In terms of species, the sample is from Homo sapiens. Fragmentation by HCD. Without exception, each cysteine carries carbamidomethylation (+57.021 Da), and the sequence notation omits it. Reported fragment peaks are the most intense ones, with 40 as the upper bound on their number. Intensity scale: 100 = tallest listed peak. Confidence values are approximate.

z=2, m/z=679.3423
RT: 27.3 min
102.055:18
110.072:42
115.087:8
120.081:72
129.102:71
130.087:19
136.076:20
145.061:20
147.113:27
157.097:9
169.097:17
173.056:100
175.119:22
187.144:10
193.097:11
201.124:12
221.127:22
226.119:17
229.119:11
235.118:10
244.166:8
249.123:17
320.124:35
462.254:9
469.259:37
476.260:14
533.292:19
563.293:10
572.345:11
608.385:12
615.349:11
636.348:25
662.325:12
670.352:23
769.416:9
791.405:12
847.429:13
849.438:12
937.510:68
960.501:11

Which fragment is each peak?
{"b1": 173.06, "F immonium": 120.08, "y1-H2O": 129.10, "y9": 937.51, "H immonium": 110.07, "y9²⁺": 469.26, "b2": 320.12, "y1": 147.11, "y6": 670.35, "FT-CO internal": 221.13, "a1": 145.06, "y1-NH3": 130.09, "y5": 533.29, "E immonium": 102.06, "PA internal": 169.10, "FT internal": 249.12, "PAVHA internal": 476.26, "SL internal": 201.12, "LD internal": 229.12, "PAVHAS internal": 563.29, "y4": 462.25, "y7": 769.42}

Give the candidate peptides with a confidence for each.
{"[Carbamyl]-EFTPAVHASLDK": 0.99}

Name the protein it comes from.
Hemoglobin subunit alpha (HBA1, P69905), residues 117 to 128.

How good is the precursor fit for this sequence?
Theoretical m/z = 679.3410, thus error = +2.0 ppm.